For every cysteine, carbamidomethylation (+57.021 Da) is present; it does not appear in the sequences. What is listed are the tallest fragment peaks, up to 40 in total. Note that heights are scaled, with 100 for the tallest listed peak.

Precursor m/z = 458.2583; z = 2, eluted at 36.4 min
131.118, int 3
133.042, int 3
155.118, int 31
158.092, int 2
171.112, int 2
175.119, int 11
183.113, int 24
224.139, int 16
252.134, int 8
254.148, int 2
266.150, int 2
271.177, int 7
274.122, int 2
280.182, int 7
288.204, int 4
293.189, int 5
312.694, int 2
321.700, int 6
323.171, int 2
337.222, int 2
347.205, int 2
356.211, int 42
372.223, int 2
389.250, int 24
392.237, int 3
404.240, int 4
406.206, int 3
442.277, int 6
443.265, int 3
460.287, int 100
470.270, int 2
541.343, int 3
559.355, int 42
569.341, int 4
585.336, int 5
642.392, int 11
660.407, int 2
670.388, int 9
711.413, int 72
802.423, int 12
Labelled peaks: y1 +R (175.12), y2 +L (288.20), y3 +T (389.25), y4 +A (460.29), y5 +V (559.36), y5^2 (280.18), y6 +T(-18.01) (642.39), y6^2 (321.70), y7 +C (802.42), b2 +LC (274.12), y1-17 (158.09), y2-17 (271.18), y3-17 (372.22), y4-18 (442.28), y4-17 (443.27), y5-18 (541.34), y6-18^2 (312.69), int(T(-18.01)V-28) (155.12), int(VA) (171.11), int(T(-18.01)V) (183.11), int(T(-18.01)VA) (254.15), immonium C(cam) (133.04)
Potential peptides:
  LCT(-18.01)VATLR (prob. 0.90)
Modified residues: dehydration on T3
Elemental formula: C39H70N12O11S
Calculated monoisotopic mass: 914.5008 Da
Backbone bonds with an ion: 7 of 7
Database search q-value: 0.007
From protein: Albumin (ALB, P02768)

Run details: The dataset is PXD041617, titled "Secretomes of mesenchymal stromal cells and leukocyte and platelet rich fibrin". In terms of species, the sample is from Homo sapiens. The proteins had been digested by trypsin. How were the spectra acquired? On LTQ Orbitrap Elite, using HCD.